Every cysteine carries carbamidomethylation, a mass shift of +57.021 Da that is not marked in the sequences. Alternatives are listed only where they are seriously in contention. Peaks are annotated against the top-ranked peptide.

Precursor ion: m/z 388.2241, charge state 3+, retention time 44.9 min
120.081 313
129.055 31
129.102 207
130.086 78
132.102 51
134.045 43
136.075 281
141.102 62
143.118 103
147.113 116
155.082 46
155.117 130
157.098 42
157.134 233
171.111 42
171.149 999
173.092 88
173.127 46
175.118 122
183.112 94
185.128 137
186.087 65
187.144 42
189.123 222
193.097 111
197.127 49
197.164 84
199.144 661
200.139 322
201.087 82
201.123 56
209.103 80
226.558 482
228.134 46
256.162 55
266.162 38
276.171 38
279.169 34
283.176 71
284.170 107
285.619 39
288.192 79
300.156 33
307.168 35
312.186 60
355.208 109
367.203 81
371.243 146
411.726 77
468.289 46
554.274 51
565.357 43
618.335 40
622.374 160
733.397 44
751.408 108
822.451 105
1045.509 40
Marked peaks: 129.102 [y1-H2O], 130.086 [y1-NH3], 147.113 [y1], 200.139 [a2], 228.134 [b2], 266.162 [y2-H2O], 283.176 [y5++], 284.170 [y2], 355.208 [y3], 367.203 [y7-H2O++], 411.726 [y8++], 468.289 [y4], 622.374 [y6], 733.397 [y7-H2O], 751.408 [y7], 822.451 [y8]
Likeliest peptide: NILAEGPLAHK (99%)
Molecular formula: C52H87N15O15
Calculated mass: 1161.6506 Da
Intensity explained: 24%
Bond coverage: 9 of 10
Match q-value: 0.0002
From protein: Peptide ABC transporter ATP-binding protein (CBS1_10015, A0ABX5QU85)
Protein positions: 184-194
Taxon: Fervidobacterium changbaicum
Observed mass: 1161.650 Da

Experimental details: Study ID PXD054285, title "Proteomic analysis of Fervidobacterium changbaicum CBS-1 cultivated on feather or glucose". Origin (species): Fervidobacterium changbaicum. Recorded for this sample: strain: CBS-1; genome: CP026721. Digestion: trypsin. The experiment used Orbitrap Exploris 480 as its mass spectrometer.